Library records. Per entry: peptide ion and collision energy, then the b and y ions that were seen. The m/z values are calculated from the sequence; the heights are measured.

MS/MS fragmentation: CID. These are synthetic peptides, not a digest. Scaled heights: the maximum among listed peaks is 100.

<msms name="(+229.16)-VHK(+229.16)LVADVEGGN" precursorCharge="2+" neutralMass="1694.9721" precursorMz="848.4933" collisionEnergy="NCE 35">
<m_z>329.239 466.298 475.215 553.876 590.242 611.390 615.848 661.279 684.378 725.445 753.956 760.347 782.467 823.555 873.431 936.639 1035.708 1106.745 1221.772 1230.689 1320.840 1367.748 1449.883</m_z>
<h>6 3 1 19 1 100 1 37 8 81 23 1 58 6 1 6 9 4 6 3 2 5 1</h>
<label>"b1+" "b2+" "y5+" "b6++" "y6+" "b7++" "y10++" "y7+" "y11++" "b9++" "b10++" "y8+" "b11++" "b3+" "y9+" "b4+" "b5+" "b6+" "b7+" "y10+" "b8+" "y11+" "b9+"</label>
</msms>

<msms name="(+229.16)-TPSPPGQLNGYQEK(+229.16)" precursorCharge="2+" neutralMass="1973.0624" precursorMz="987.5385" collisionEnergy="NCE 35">
<m_z>331.218 376.276 505.318 515.303 604.827 612.355 633.377 681.864 709.408 730.391 766.430 773.907 796.440 822.433 853.462 894.488 967.505 1007.572 1080.589 1121.615 1178.637 1208.647 1265.669 1341.700 1362.721 1459.774 1469.759 1546.806 1598.801 1643.859</m_z>
<h>9 37 4 14 1 4 4 6 3 100 5 5 9 29 8 8 10 3 11 4 2 3 4 3 8 17 1 3 7 22</h>
<label>"b1+" "y1+" "y2+" "b3+" "y8++" "b4+" "y3+" "y10++" "b5+" "y11++" "b6+" "y12++" "y4+" "y13++" "y5+" "b7+" "y6+" "b8+" "y7+" "b9+" "b10+" "y8+" "y9+" "b11+" "y10+" "y11+" "b12+" "y12+" "b13+" "y13+"</label>
</msms>

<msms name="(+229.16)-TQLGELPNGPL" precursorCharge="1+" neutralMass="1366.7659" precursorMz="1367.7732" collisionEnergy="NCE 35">
<m_z>459.276 497.272 572.361 610.356 629.382 758.425 871.509 909.504 968.561 1037.563 1082.604 1139.626 1236.679</m_z>
<h>5 3 9 2 10 67 100 2 3 2 53 19 6</h>
<label>"b2+" "y5+" "b3+" "y6+" "b4+" "b5+" "b6+" "y9+" "b7+" "y10+" "b8+" "b9+" "b10+"</label>
</msms>

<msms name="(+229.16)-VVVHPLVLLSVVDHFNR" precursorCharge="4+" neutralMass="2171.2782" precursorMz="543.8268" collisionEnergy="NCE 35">
<m_z>230.110 287.148 289.162 329.239 332.721 344.662 381.247 394.196 428.307 436.230 437.789 443.730 471.273 487.246 503.624 527.375 573.289 579.692 600.330 615.356 628.715 643.924 649.864 664.434 666.729 688.316 693.458 706.406 754.933 787.385 800.505 869.035 886.453 973.640 1086.724</m_z>
<h>3 8 2 2 16 5 4 7 5 9 11 4 3 22 100 28 8 4 18 3 3 8 35 40 2 13 2 11 20 8 9 1 1 3 1</h>
<label>"y5+++" "y4++" "y2+" "b1+" "b4++" "y5++" "b5++" "y6++" "b2+" "y3+" "b6++" "y7++" "y12+++" "y8++" "y13+++" "b3+" "y4+" "b14+++" "y10++" "y16+++" "b15+++" "b10++" "y11++" "b4+" "b16+++" "y5+" "b11++" "y12++" "y13++" "y6+" "b13++" "b14++" "y7+" "b7+" "b8+"</label>
</msms>

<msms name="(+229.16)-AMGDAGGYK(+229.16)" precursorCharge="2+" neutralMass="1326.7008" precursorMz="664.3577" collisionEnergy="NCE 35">
<m_z>301.207 376.276 420.227 432.248 489.269 514.258 539.339 596.361 604.296 653.382 675.333 724.419 732.355 789.376 839.446 896.468 952.440 1027.508</m_z>
<h>12 18 1 9 6 2 6 8 100 16 6 91 5 6 6 15 9 16</h>
<label>"b1+" "y1+" "y6++" "b2+" "b3+" "y8++" "y2+" "y3+" "b4+" "y4+" "b5+" "y5+" "b6+" "b7+" "y6+" "y7+" "b8+" "y8+"</label>
</msms>

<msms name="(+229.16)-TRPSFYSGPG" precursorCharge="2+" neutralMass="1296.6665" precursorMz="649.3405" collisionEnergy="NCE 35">
<m_z>230.114 317.146 331.218 409.740 480.209 484.235 487.319 491.271 534.787 563.298 584.372 611.825 627.277 811.362 818.472 967.463 981.536 1068.568 1125.589</m_z>
<h>5 1 2 2 2 2 6 6 8 23 2 10 100 4 3 2 8 8 14</h>
<label>"y3+" "y4+" "b1+" "b5++" "y5+" "y9++" "b2+" "b6++" "b7++" "b8++" "b3+" "b9++" "y6+" "y8+" "b5+" "y9+" "b6+" "b7+" "b8+"</label>
</msms>

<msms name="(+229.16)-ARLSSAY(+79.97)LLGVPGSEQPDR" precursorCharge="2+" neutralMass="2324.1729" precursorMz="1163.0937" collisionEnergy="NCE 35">
<m_z>387.199 457.308 492.741 515.257 521.252 570.393 644.300 657.424 671.360 731.332 744.457 769.421 788.353 791.369 797.931 815.494 841.447 878.401 885.406 905.969 934.943 969.998 984.474 1012.994 1018.524 1041.496 1058.523 1076.038 1154.580 1171.607 1267.664 1284.691 1341.713 1440.781 1510.694 1537.834 1581.731 1594.856 1668.763 1755.795 1810.930 1868.879 1938.989</m_z>
<h>3 5 2 8 2 3 3 4 2 17 7 2 5 2 2 3 11 3 100 6 8 7 12 5 5 37 18 7 29 4 10 25 10 81 2 7 5 7 3 7 10 3 4</h>
<label>"y3+" "b2+" "y9++" "y4+" "y10++" "b3+" "y5+" "b4+" "b10++" "y6+" "b5+" "b12++" "y7+" "y14++" "b13++" "b6+" "b14++" "y16++" "y8+" "b15++" "y17++" "b16++" "y9+" "y18++" "b17++" "y10+" "b7+" "b18++" "y11+" "b8+" "y12+" "b9+" "b10+" "b11+" "y13+" "b12+" "y14+" "b13+" "y15+" "y16+" "b15+" "y17+" "b16+"</label>
</msms>

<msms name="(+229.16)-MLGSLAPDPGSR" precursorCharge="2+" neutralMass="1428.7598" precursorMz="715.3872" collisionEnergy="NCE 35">
<m_z>361.211 416.225 474.295 531.316 618.348 628.305 731.432 802.469 956.480 1014.549 1069.564</m_z>
<h>2 96 2 1 3 1 6 14 2 100 1</h>
<label>"b1+" "y4+" "b2+" "b3+" "b4+" "y6+" "b5+" "b6+" "y10+" "b8+" "y11+"</label>
</msms>

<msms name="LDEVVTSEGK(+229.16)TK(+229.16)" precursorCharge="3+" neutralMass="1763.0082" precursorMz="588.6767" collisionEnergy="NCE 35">
<m_z>229.118 358.161 376.276 417.794 446.305 457.229 477.323 510.826 554.342 556.298 604.866 644.353 654.400 657.345 694.877 703.935 744.377 768.456 825.969 834.581 873.420 930.441 1020.645</m_z>
<h>5 9 16 14 54 20 36 27 46 27 100 57 60 13 16 17 5 12 3 1 9 2 1</h>
<label>"b2+" "b3+" "y1+" "y3++" "y4++" "b4+" "y2+" "y5++" "y6++" "b5+" "y7++" "b10++" "y8++" "b6+" "b11++" "y9++" "b7+" "y10++" "y11++" "y3+" "b8+" "b9+" "y5+"</label>
</msms>

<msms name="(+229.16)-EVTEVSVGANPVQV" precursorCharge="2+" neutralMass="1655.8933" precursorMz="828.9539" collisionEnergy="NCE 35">
<m_z>246.145 345.213 359.213 442.266 458.281 556.309 559.329 627.346 684.367 688.371 783.436 787.440 870.468 874.472 969.536 973.540 1030.562 1098.579 1101.599 1199.627 1215.642 1411.763</m_z>
<h>4 2 1 38 5 26 4 43 68 11 21 61 33 20 4 93 6 2 53 3 100 24</h>
<label>"y2+" "y3+" "b1+" "y4+" "b2+" "y5+" "b3+" "y6+" "y7+" "b4+" "y8+" "b5+" "y9+" "b6+" "y10+" "b7+" "b8+" "y11+" "b9+" "y12+" "b10+" "b12+"</label>
</msms>